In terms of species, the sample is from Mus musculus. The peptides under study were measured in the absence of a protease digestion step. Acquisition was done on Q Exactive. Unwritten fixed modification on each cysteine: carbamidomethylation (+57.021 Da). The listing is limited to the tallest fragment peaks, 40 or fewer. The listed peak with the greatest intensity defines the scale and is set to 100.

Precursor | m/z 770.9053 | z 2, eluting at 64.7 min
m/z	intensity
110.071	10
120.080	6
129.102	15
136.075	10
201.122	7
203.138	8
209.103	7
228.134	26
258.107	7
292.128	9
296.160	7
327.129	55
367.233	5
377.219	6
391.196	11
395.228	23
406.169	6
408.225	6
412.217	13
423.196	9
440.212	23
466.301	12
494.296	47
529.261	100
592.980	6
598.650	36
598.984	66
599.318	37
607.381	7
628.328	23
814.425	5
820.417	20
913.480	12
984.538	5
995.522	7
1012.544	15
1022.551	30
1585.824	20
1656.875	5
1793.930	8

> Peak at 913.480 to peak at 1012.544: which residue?
Delta = 99.064; match: valine (V) (residue mass 99.068).

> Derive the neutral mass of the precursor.
By the relation M = (m/z − 1.00728) × 2, M is 1539.796 Da.

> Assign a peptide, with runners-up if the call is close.
INYQPPTVVPGGDLA (very strong, 99%)

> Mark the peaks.
136.075: Imm-Y; 203.138: y_2; 228.134: b_2; 296.160: internal PPT; 327.129: internal PGGD; 391.196: b_3; 395.228: internal PPTV; 406.169: internal NYQ; 440.212: internal PGGDL; 494.296: internal PPTVV; 529.261: y_6; 628.328: y_7; 913.480: b_8; 995.522: b_9-NH3; 1012.544: b_9; 1022.551: y_11